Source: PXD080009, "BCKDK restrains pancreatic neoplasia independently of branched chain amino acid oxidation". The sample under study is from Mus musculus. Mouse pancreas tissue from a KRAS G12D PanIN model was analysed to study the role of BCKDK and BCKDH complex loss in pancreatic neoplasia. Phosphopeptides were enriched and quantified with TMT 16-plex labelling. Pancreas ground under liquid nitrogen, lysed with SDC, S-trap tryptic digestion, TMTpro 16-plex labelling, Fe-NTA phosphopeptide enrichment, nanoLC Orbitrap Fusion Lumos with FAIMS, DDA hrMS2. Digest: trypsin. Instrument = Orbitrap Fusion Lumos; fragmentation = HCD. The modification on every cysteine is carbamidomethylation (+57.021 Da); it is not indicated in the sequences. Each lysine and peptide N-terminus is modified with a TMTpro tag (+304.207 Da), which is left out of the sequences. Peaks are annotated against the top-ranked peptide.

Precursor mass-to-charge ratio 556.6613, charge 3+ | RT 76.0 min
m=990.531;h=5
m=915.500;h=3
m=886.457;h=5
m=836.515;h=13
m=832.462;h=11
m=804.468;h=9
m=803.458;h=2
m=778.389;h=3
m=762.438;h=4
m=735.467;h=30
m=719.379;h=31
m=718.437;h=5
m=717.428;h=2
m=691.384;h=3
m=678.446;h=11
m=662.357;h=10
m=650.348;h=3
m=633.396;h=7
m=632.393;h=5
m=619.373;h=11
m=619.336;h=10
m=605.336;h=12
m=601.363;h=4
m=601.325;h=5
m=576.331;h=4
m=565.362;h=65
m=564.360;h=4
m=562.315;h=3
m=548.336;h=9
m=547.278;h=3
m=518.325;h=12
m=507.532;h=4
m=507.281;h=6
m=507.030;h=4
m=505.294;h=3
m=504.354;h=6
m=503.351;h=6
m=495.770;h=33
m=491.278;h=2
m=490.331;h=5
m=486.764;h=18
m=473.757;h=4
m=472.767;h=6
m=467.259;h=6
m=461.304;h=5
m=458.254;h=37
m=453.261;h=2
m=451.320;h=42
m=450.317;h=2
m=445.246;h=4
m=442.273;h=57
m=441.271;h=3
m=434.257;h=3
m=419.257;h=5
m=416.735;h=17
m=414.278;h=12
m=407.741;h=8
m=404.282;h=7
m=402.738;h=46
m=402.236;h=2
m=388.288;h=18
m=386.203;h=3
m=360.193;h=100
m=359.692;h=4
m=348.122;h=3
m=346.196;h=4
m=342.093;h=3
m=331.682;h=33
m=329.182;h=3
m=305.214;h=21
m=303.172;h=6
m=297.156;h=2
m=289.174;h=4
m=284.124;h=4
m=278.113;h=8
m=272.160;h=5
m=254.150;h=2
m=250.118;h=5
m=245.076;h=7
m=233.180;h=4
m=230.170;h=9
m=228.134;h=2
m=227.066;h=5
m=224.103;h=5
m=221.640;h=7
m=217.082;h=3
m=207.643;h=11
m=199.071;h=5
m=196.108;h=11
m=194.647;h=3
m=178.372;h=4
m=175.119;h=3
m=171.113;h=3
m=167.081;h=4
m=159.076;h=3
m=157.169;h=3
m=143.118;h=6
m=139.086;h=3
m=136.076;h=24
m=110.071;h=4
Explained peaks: 451.32 -> y1, 565.36 -> y2, 678.45 -> y3, 735.47 -> y4, 836.52 -> y5, 442.27 -> b1, 221.64 -> b1^2+, 605.34 -> b2, 303.17 -> b2^2+, 662.36 -> b3, 331.68 -> b3^2+, 719.38 -> b4, 360.19 -> b4^2+, 832.46 -> b5, 416.74 -> b5^2+, 467.26 -> b6^2+, 990.53 -> b7, 495.77 -> b7^2+, 548.34 -> y2-17, 718.44 -> y4-17, 915.50 -> b6-18, 458.25 -> b6-18^2+, 486.76 -> b7-18^2+, 414.28 -> a1, 691.38 -> a4, 804.47 -> a5, 143.12 -> int GL-28, 159.08 -> int TG, 171.11 -> int GL, 228.13 -> int LN, 254.15 -> int GLT-18, 272.16 -> int GLT, 278.11 -> int YGG, 329.18 -> int GGLT, 386.20 -> int TGLN, 110.07 -> H immonium, 136.08 -> Y immonium, 305.21 -> tag ion
Top hit: HYGGLTGLNK
Probability correct: 99%
Mods: only the fixed ones; Formula: C63[13C]14H124N16[15N]4O20; Calculated mass: 1666.9652 Da; Error: -1.9 ppm; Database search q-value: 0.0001